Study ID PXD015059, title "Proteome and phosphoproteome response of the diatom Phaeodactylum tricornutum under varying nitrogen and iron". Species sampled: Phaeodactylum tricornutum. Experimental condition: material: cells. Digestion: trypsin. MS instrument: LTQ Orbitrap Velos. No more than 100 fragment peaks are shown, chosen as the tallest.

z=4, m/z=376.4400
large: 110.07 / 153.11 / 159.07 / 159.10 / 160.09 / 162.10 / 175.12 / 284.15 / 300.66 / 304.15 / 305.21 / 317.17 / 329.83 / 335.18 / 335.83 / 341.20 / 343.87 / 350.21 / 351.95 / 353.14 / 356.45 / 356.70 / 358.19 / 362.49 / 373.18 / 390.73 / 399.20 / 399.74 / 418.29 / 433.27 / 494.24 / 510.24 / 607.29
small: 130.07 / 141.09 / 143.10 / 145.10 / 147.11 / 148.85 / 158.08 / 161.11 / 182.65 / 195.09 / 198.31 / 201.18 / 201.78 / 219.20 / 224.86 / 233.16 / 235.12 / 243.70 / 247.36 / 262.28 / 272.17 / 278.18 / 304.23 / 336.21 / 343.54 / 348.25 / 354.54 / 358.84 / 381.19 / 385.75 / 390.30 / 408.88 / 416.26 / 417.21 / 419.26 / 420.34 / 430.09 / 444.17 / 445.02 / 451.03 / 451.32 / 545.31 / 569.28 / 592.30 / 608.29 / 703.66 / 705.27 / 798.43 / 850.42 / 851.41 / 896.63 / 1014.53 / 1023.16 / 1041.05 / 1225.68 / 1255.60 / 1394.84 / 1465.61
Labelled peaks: {"y1": 175.12, "y5": 705.27, "y5^2": 353.14, "y9^3": 362.49, "b1": 418.29, "b2^2": 278.18, "b4^2": 350.21, "b5^2": 399.74, "y3-H3PO4": 373.18, "y4-H3PO4": 510.24, "y5-H3PO4": 607.29, "y5-H3PO4^2": 304.15, "y8-H3PO4": 850.42, "y9-H3PO4^2": 494.24, "b4-H2O^2": 341.20, "b5-H2O^2": 390.73, "a1": 390.30, "prec-H3PO4^4": 351.95, "internal HGSV": 381.19, "immonium H": 110.07}
Call: [+304.2054]-LHGSVPHS[+79.9663]ER
Posterior probability: 0.99
Next best: none found
Mods: an iTRAQ 8-plex tag on the N-terminus and phosphorylation on S8
Elemental formula: C54[13C]7H100N20[15N]O21P
Bond coverage: 5 of 9
Source protein: ATP-dependent RNA helicase (PTTT1_LOCUS17706, A0A8J9X2L5)
Residues: 316-325
Protein's organism: Phaeodactylum tricornutum
Order taken from the database: G3-S4, P6-E9